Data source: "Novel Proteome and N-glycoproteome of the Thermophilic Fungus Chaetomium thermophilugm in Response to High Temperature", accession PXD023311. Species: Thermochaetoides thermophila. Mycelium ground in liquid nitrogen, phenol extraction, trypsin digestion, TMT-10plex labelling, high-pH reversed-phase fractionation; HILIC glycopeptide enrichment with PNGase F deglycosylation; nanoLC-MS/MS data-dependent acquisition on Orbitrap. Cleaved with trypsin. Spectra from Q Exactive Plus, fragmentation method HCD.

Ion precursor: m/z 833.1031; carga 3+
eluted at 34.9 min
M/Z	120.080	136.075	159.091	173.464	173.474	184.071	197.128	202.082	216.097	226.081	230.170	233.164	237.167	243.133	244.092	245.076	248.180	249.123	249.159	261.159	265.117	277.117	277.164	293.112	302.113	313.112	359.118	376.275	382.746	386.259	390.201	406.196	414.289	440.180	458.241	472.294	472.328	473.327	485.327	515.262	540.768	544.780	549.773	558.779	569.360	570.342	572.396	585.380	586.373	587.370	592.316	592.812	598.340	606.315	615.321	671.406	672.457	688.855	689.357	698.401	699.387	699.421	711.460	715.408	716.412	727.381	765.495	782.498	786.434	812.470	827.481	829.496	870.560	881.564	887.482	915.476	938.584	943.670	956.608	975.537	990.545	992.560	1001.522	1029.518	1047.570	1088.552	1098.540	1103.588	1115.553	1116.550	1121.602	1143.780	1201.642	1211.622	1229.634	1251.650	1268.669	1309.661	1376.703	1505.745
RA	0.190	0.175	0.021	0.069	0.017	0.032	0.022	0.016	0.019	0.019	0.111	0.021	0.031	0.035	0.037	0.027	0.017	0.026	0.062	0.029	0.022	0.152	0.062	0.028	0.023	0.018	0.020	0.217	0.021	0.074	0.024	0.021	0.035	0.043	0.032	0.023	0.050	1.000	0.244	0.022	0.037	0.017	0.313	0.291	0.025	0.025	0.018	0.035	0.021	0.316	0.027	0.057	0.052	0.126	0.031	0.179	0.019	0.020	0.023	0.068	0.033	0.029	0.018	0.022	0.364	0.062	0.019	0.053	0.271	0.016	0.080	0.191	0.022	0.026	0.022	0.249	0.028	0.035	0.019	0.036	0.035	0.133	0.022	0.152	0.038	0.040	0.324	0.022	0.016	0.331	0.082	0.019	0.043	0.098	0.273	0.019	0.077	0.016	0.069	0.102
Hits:
  [TMT6plex]-GVVWDENSLFEYLENPK[TMT6plex] (0.99)
Mods: a TMT 6/10/11-plex tag on the N-terminus and a TMT 6/10/11-plex tag on K17
Chemical formula: C110[13C]8H175N23[15N]2O34
Theoretical neutral mass: 2496.2942 Da
Error: -2.7 ppm
Intensity explained: 75%
Cleavages seen: 15 of 16
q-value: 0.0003
Species: Chaetomium thermophilum
Observed mass: 2496.287 Da
Residues whose order the peaks leave open: G1-V2
Fragment assignments: [(376.275, "y1"), (473.327, "y2"), (237.167, "y2++"), (587.370, "y3"), (716.412, "y4"), (829.496, "y5"), (992.560, "y6"), (1121.602, "y7"), (1268.669, "y8"), (386.259, "b2"), (485.327, "b3"), (671.406, "b4"), (786.434, "b5"), (915.476, "b6"), (1029.518, "b7"), (1116.550, "b8"), (1229.634, "b9"), (1376.703, "b10"), (1505.745, "b11"), (569.360, "y3-H2O"), (570.342, "y3-NH3"), (698.401, "y4-H2O"), (699.387, "y4-NH3"), (812.470, "y5-NH3"), (975.537, "y6-NH3"), (1103.588, "y7-H2O"), (1251.650, "y8-NH3"), (1098.540, "b8-H2O"), (1211.622, "b9-H2O"), (887.482, "a6"), (1001.522, "a7"), (1088.552, "a8"), (1201.642, "a9"), (184.071, "int NS-H2O"), (202.082, "int NS"), (216.097, "int EN-CO"), (226.081, "int EN-H2O"), (233.164, "int LF-CO"), (243.133, "int LE"), (244.092, "int EN"), (245.076, "int DE"), (249.123, "int FE-CO"), (261.159, "int LF"), (265.117, "int EY-CO"), (277.117, "int FE"), (293.112, "int EY"), (302.113, "int WD"), (359.118, "int DEN"), (390.201, "int LFE"), (406.196, "int EYL"), (440.180, "int FEY"), (120.080, "immonium F"), (136.075, "immonium Y"), (159.091, "immonium W"), (230.170, "whole tag")]